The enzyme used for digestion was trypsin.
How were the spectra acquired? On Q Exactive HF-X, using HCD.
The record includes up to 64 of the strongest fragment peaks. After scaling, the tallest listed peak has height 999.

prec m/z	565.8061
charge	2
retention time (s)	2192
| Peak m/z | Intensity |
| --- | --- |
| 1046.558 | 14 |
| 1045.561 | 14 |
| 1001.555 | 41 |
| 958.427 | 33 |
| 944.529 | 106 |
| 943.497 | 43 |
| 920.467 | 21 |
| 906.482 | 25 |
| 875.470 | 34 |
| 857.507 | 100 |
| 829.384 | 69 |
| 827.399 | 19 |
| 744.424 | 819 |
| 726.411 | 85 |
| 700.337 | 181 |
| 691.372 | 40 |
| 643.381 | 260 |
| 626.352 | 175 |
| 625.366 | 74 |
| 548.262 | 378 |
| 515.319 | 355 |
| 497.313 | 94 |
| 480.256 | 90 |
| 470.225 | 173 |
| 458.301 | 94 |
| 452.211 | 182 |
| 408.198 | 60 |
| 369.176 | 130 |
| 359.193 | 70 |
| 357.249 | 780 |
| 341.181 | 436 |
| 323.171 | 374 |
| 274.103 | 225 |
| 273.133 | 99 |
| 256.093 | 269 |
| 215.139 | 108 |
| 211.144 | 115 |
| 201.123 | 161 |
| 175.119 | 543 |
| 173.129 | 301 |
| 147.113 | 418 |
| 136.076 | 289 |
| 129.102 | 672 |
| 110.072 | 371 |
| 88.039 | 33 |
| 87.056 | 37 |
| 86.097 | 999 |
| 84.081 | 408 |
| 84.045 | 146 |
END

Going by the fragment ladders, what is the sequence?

The precursor is at m/z 565.8061, its charge is 2+, and its neutral mass is 1129.598 Da.

y ladder, read from the C-terminal end, beginning with water plus a proton (19.018):
y1 147.113: +128.095 = K
y3 357.249: +210.136 = possibly L/I + P
y4 458.301: +101.052 = T
y5 515.319: +57.018 = G
y6 643.381: +128.062 = Q
y7 744.424: +101.043 = T
y8 857.507: +113.083 = L/I
y10 1001.555: +144.048 = possibly G + S
Spacing between the final y ion and MH+: 129.05 = E

These singly charged ions give only part of the sequence: E<gap 144.048>LTQGT<gap 210.136>K. L = Leu or Ile.

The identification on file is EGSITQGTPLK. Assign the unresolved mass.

144.048 = GS (calculated 144.053)
210.136 = PL (calculated 210.137)
Calculated mass 1129.598 Da; observed 1129.598 Da.

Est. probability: 0.99
Interpreted peaks: y1 (147.11), y3 (357.25), y4 (458.30), y5 (515.32), y6 (643.38), y7 (744.42), y8 (857.51), y10 (1001.56), b3 (274.10), y1-H2O (129.10), y5-H2O (497.31), y6-H2O (625.37), y6-NH3 (626.35), y7-H2O (726.41), b3-H2O (256.09), b4-H2O (369.18), b5-H2O (470.23), int. SI-CO (173.13), int. SI (201.12), int. PL (211.14), int. IT (215.14), int. GSIT (359.19), Imm-E-H2O (84.05), Imm-K-NH3 (84.08), Imm-L/I (86.10)